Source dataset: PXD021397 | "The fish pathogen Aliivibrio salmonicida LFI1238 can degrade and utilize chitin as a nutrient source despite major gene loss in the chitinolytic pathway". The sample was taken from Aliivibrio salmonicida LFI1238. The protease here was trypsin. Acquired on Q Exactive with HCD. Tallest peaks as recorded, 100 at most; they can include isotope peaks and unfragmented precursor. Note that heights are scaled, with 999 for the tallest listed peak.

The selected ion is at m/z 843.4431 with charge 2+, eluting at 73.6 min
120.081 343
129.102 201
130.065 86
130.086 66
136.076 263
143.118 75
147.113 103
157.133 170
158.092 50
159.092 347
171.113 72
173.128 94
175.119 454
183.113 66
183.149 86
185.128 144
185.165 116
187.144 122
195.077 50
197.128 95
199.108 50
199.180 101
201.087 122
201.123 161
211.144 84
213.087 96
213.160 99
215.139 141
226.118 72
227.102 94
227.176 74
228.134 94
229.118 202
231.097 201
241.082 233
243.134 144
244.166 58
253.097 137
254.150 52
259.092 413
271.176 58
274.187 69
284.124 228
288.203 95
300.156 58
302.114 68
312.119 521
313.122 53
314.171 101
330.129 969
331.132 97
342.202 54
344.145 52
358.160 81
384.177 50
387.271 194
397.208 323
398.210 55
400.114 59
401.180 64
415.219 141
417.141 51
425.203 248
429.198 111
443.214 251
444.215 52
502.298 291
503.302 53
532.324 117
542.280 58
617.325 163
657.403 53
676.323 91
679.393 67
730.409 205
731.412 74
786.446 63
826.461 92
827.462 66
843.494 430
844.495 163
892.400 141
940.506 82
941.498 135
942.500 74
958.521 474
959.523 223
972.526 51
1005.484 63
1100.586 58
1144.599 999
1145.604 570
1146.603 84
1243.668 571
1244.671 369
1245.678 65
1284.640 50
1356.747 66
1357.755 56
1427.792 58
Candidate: EEAIVWDILDDVIR (high)
PTMs: none; Molecular formula: C76H120N18O25; Monoisotopic mass: 1684.8672 Da; Mass error: +2.6 ppm; Protein's organism: Aliivibrio salmonicida; Measured neutral mass: 1684.872 Da
Peak labels: 1144.599 -> y9, 330.129 -> b3, 1243.668 -> y10, 1145.604 -> y9 M+1, 312.119 -> b3-H2O, 958.521 -> y8, 175.119 -> y1, 259.092 -> b2, 1244.671 -> y10 M+1, 159.092 -> Imm-W, 502.298 -> y4, 443.214 -> b4, 425.203 -> b4-H2O, 241.082 -> b2-H2O, 959.523 -> y8 M+1, 730.409 -> y6, 229.118 -> internal-DI, 231.097 -> a2, 387.271 -> y3, 157.133 -> internal-AI-CO, 617.325 -> y5, 201.123 -> internal-DI-CO, 185.128 -> internal-AI, 415.219 -> a4, 941.498 -> y8-NH3, 201.087 -> internal-EA, 185.165 -> internal-IV-CO, 199.180 -> internal-IL-CO, 314.171 -> internal-EAI, 213.160 -> internal-IV, 331.132 -> b3 M+1, 288.203 -> y2, 826.461 -> y7-NH3, 1146.603 -> y9 M+2, 940.506 -> y8-H2O, 942.500 -> y8-NH3 M+1, 731.412 -> y6 M+1, 227.176 -> internal-IL, 302.114 -> internal-WD, 1356.747 -> y11, 827.462 -> y7-NH3 M+1, 1245.678 -> y10 M+2, 401.180 -> internal-VWD, 1427.792 -> y12, 271.176 -> y2-NH3, 542.280 -> b5, 1357.755 -> y11 M+1, 342.202 -> internal-DIL, 313.122 -> b3-H2O M+1, 503.302 -> y4 M+1, 344.145 -> internal-LDD, 444.215 -> b4 M+1, 158.092 -> y1-NH3